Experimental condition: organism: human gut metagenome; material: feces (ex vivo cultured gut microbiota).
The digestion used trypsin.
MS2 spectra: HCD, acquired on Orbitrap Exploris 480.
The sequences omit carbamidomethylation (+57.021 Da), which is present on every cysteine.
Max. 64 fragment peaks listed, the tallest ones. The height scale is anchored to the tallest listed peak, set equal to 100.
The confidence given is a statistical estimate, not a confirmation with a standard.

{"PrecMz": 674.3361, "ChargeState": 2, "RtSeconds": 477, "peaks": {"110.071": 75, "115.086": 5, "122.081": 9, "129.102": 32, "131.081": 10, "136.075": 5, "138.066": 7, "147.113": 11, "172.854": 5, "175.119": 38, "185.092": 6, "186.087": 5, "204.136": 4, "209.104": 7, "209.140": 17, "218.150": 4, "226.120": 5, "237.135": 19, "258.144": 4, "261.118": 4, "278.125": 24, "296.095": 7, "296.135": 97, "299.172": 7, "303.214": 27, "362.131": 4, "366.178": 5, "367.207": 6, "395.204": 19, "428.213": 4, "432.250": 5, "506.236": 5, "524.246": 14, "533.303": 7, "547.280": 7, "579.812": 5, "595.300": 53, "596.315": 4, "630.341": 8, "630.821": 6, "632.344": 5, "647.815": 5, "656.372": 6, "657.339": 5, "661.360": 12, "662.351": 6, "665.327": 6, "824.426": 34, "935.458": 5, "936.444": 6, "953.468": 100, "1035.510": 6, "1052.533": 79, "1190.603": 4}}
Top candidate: SAHVEYQTEKR
Reliability: very strong, 99%
Calculated mass: 1346.6579 Da | Precursor mass error: -0.2 ppm | Share of listed intensity explained: 79% | Bonds covered: 9 of 10 | Precursor neutral mass: 1346.658 Da | Cleavage: one end was not made by the enzyme | Order not shown by the fragments: T8-E9
Fragment ions:
175.119 → y1+
303.214 → y2+
533.303 → y4+
661.360 → y5+
824.426 → y6+
953.468 → y7+
1052.533 → y8+
595.300 → y9++
630.821 → y10++
296.135 → b3+
395.204 → b4+
524.246 → b5+
935.458 → y7-H2O+
936.444 → y7-NH3+
1035.510 → y8-NH3+
278.125 → b3-H2O+
506.236 → b5-H2O+
131.081 → a2+
367.207 → a4+
665.327 → precursor-H2O++
209.104 → internal AH
209.140 → internal HV-CO
237.135 → internal HV
258.144 → internal EK
366.178 → internal HVE
110.071 → Imm-H
136.075 → Imm-Y